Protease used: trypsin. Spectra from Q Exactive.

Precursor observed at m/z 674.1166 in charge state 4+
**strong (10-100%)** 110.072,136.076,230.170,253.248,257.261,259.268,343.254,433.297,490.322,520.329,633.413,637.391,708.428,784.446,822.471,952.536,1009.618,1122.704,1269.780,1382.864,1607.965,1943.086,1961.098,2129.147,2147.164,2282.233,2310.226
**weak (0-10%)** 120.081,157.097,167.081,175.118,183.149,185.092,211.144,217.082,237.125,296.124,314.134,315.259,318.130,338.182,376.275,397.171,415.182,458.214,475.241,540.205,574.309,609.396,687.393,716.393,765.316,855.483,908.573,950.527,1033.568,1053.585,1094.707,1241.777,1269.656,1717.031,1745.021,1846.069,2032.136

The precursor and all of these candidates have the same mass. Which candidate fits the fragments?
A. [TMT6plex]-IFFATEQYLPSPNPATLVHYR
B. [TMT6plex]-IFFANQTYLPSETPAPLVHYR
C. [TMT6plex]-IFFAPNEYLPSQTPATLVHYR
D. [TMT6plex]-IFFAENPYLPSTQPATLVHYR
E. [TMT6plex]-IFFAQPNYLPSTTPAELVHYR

Final answer: B, [TMT6plex]-IFFANQTYLPSETPAPLVHYR. Matching b and y ions: 9 for A, 16 for B, 9 for C, 9 for D and 9 for E.

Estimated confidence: very strong
Peak annotations:
y1	175.118
y2	338.182
y3	475.241
y4	574.309
y5	687.393
y6	784.446
y7	855.483
y8	952.536
y9	1053.585
y11	1269.656
b1	343.254
b2	490.322
b3	637.391
b4	708.428
b5	822.471
b6	950.527
y3-NH3	458.214
b7-H2O	1033.568
a1	315.259
a3	609.396
PSE-H2O internal	296.124
PSE internal	314.134
SET internal	318.130
PSET internal	415.182
immonium H	110.072
immonium F	120.081
immonium Y	136.076
cleaved tag	230.170
Further peaks fit a co-eluting peptide: [TMT6plex]-SK[TMT6plex]PHTIFLPQHTDADYILVVLSGK[TMT6plex] (5+, m/z 674.20): y1 376.275, y2 433.297, y3 520.329, y4 633.413, b4 908.573, b5 1009.618, b6 1122.704, b8 1382.864, b10 1607.965, b11 1745.021, b12 1846.069, b13 1961.098, b14 2032.136, b15 2147.164, b16 2310.226